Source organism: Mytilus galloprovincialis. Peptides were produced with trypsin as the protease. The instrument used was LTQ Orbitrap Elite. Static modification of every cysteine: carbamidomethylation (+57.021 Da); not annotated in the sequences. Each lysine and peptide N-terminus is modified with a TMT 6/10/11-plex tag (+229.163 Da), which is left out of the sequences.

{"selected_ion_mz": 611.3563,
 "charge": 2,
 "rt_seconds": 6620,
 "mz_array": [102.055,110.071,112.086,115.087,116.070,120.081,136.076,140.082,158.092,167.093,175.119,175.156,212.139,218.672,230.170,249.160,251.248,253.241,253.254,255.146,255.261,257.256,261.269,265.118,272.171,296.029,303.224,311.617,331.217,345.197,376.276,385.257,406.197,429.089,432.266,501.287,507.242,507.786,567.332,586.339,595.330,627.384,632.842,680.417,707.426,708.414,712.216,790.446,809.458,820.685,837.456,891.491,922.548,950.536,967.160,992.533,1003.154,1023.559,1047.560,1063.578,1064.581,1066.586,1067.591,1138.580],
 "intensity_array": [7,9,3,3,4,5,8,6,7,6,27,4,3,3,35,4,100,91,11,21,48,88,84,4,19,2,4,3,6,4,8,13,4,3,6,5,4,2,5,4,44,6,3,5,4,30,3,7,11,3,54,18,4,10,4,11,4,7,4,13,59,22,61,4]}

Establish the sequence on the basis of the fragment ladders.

At charge 2+, a precursor m/z of 611.3563 gives a neutral mass of 1220.698 Da.

Here is the y series, read from the C-terminus and starting from water plus a proton (19.018):
y1 175.119: +156.101 = R
y2 272.171: +97.052 = P
y3 385.257: +113.086 = L/I
y5 627.384: +242.127 = a gap consistent with E + L/I
y6 790.446: +163.062 = Y
y7 891.491: +101.045 = T
Step from the last y ion to MH+: 330.21 = T with the terminal +229.16

Series: b; read from: N-terminus; start: a proton (1.007):
b1 331.217: +330.210 = T with the terminal +229.16
b2 432.266: +101.049 = T
b3 595.330: +163.064 = Y
b4 708.414: +113.084 = L/I
b5 837.456: +129.042 = E
b6 950.536: +113.080 = L/I
(MH+ - H2O) less the final b ion: 253.16 = a gap consistent with P + R

Sequence matched: TTYIEIPR (theoretical mass 1220.697 Da). The ladders do not distinguish L from I.

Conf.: 99%
Interpreted peaks: 102.055 is immonium E, 112.086 is immonium R-17, 136.076 is immonium Y, 158.092 is y1-17, 175.119 is y1, 230.170 is tag ion, 255.146 is y2-17, 272.171 is y2, 303.224 is a1, 331.217 is b1, 385.257 is y3, 406.197 is internal YIE, 432.266 is b2, 507.242 is internal TYIE, 567.332 is a3, 595.330 is b3, 627.384 is y5, 680.417 is a4, 708.414 is b4, 790.446 is y6, 809.458 is a5, 837.456 is b5, 891.491 is y7, 922.548 is a6, 950.536 is b6